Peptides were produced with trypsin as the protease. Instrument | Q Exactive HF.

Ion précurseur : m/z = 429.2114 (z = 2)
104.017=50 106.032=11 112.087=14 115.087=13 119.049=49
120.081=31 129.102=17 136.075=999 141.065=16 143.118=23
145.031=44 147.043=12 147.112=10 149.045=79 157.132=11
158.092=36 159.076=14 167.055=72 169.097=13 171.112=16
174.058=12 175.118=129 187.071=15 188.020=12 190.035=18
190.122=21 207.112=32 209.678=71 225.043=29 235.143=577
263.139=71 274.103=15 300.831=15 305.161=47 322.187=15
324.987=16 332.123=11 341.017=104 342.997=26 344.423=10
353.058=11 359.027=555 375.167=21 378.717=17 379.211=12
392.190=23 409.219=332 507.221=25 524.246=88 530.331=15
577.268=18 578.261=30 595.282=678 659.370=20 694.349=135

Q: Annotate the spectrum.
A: y1 at 175.12, y2 at 322.19, y3 at 409.22, y4 at 524.25, y5 at 595.28, y6 at 694.35, b2 at 263.14, y1-NH3 at 158.09, y2-NH3 at 305.16, y3-NH3 at 392.19, y4-NH3 at 507.22, y5-H2O at 577.27, y5-NH3 at 578.26, a2 at 235.14, VA-CO internal at 143.12, AD-CO internal at 159.08, VA internal at 171.11, AD internal at 187.07, ADS internal at 274.10, Imm-R-NH3 at 112.09, Imm-F at 120.08, Imm-Y at 136.08

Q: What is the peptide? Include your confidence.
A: YVADSFR, 99%

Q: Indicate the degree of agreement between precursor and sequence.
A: +0.4 ppm, based on a calculated m/z of 429.2112.